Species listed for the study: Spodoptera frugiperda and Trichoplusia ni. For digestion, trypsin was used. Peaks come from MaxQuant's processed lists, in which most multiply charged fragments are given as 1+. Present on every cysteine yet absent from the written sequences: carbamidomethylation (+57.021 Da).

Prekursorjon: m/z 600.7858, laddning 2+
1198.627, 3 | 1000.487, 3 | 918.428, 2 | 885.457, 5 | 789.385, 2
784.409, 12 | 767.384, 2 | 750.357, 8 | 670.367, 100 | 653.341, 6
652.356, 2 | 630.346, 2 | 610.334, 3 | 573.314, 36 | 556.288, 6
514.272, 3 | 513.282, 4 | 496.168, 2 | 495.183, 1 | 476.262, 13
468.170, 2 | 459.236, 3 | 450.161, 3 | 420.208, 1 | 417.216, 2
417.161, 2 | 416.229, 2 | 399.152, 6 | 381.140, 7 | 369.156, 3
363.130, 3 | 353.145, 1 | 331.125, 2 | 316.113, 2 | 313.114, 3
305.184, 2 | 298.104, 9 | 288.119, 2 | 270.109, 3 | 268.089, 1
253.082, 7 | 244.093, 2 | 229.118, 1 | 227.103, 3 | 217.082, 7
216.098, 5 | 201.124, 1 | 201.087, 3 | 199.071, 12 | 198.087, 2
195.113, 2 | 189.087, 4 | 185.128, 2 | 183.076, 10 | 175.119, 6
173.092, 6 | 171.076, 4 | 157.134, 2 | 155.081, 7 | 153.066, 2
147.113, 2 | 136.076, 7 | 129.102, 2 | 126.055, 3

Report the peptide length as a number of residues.
A total of 11 residues.

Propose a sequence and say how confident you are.
EADTNPPPGFR (firm)

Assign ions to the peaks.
{"155.081": "int(PG)", "173.092": "a2", "175.119": "y1", "183.076": "b2-18", "189.087": "int(DT-28)", "195.113": "int(PP)", "198.087": "int(TN-18)", "199.071": "int(DT-18)", "201.087": "b2", "216.098": "int(TN)", "217.082": "int(DT)", "288.119": "a3", "298.104": "b3-18", "313.114": "int(DTN-18)", "316.113": "b3", "331.125": "int(DTN)", "399.152": "b4-18", "417.161": "b4", "459.236": "y4-17", "476.262": "y4", "556.288": "y5-17", "573.314": "y5", "653.341": "y6-17", "670.367": "y6", "767.384": "y7-17", "784.409": "y7", "885.457": "y8", "1000.487": "y9"}